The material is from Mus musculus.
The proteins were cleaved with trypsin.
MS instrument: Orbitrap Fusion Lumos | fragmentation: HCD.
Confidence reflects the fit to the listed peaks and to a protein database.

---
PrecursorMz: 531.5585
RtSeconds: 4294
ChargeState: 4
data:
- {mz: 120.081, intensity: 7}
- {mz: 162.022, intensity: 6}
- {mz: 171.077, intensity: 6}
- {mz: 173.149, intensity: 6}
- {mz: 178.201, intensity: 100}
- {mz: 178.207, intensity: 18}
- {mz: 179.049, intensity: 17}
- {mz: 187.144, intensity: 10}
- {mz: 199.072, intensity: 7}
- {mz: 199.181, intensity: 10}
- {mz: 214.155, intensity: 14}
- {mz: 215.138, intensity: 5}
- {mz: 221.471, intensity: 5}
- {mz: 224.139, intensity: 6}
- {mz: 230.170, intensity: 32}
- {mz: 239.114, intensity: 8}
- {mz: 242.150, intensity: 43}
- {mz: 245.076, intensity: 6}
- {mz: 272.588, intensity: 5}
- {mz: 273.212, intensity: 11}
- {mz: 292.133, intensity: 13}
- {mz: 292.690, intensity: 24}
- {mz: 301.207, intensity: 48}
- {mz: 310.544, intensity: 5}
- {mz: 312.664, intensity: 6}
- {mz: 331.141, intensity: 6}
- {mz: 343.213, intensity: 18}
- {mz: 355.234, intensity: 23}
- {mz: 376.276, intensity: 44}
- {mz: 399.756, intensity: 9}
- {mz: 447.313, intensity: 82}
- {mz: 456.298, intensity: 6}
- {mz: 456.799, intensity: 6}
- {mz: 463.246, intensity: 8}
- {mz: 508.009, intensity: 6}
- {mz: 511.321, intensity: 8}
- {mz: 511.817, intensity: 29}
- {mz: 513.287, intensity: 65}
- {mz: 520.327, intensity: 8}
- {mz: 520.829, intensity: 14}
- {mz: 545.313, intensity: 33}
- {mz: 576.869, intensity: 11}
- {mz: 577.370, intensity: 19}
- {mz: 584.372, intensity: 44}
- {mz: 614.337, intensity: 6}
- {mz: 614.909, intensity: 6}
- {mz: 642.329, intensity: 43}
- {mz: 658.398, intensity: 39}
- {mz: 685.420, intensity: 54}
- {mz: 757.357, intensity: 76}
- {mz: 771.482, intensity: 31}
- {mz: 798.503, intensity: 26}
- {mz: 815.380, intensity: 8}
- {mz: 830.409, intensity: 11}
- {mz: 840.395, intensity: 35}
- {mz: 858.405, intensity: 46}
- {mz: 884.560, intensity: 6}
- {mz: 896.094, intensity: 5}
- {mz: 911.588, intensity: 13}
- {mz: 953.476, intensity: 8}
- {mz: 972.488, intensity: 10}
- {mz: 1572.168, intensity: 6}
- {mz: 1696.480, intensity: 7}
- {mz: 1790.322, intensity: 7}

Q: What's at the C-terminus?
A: Lysine, written K.

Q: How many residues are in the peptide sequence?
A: Its length is 15 residues.

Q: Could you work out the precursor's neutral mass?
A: 2122.205 Da, calculated as (m/z − 1.00728) × 4.

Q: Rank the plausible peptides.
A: (+229.16)-APDEDTLIQLLTHAK(+229.16), confident, 99%

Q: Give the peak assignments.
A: 187.144 (int TL-CO), 214.155 (int IQ-CO), 215.138 (int TL), 230.170 (whole tag), 239.114 (int TH), 242.150 (int IQ), 245.076 (int DE), 273.212 (a1), 292.690 (y3++), 301.207 (b1), 343.213 (y4++), 355.234 (int LIQ), 376.276 (y1), 399.756 (y5++), 447.313 (y2), 456.298 (y6++), 456.799 (y6++ isotope), 511.321 (y7-H2O++), 511.817 (y7-NH3++), 513.287 (b3), 520.327 (y7++), 576.869 (y8++), 584.372 (y3), 614.337 (a4), 642.329 (b4), 685.420 (y4), 757.357 (b5), 798.503 (y5), 830.409 (a6), 840.395 (b6-H2O), 858.405 (b6), 911.588 (y6), 953.476 (b7-H2O)